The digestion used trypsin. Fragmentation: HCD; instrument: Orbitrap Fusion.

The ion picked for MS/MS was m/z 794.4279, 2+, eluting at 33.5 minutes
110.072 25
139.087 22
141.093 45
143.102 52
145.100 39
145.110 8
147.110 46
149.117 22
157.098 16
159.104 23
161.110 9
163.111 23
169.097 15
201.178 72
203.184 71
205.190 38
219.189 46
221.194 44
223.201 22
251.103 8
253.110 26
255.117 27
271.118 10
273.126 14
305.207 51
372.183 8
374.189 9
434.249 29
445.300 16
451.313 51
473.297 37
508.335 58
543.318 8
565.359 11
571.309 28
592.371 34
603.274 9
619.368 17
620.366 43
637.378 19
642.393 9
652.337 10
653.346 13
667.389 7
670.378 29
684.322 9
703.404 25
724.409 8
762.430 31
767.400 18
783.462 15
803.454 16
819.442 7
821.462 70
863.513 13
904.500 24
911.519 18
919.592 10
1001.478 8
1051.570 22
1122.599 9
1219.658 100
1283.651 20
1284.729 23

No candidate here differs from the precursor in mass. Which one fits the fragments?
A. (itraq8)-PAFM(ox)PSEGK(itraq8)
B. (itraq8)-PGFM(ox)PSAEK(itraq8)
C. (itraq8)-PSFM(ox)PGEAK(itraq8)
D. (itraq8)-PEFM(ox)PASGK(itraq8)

It is A, (itraq8)-PAFM(ox)PSEGK(itraq8). b and y ions that find a matching peak: 8 for A, 1 for B, 1 for C and 2 for D.

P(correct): 0.99
Labelled peaks:
mz,ion
445.30,a2
451.31,y1
473.30,b2
508.34,y2
592.37,a3
619.37,y3-H2O
620.37,b3
637.38,y3
703.40,b4-CH4SO
724.41,y4
762.43,precursor-CH4SO^2
767.40,b4
803.45,y5-H2O
821.46,y5
904.50,y6-CH4SO
1051.57,y7-CH4SO
1122.60,y8-CH4SO